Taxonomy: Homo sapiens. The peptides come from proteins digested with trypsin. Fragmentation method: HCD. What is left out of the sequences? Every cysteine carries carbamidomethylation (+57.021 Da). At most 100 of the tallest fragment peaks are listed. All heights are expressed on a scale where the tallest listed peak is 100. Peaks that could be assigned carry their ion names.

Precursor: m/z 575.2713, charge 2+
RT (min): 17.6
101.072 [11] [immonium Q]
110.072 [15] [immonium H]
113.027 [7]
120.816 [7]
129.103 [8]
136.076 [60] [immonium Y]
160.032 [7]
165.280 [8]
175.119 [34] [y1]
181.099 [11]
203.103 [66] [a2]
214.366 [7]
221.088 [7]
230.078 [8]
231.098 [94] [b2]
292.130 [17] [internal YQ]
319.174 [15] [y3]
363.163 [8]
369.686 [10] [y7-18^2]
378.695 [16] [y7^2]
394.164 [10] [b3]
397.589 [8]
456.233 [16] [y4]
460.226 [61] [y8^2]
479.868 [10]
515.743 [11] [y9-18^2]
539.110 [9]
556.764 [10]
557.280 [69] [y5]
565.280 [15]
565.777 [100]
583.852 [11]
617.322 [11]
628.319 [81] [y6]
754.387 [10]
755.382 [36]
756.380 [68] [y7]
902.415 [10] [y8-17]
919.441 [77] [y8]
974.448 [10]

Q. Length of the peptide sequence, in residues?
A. A total of 10 residues.

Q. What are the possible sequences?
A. TEYQATHGSR
ID confidence: 99%

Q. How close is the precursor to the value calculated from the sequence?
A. Calculation gives m/z 575.2678, hence an error of +6.1 ppm.

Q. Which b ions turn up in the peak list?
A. b2 and b3.

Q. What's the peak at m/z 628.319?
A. m/z 628.319 is assigned as y6, that is, the last 6 residues (ATHGSR), charge 1+.

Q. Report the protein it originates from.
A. Band 4.1-like protein 4B (EPB41L4B, Q9H329), residues 393 to 402.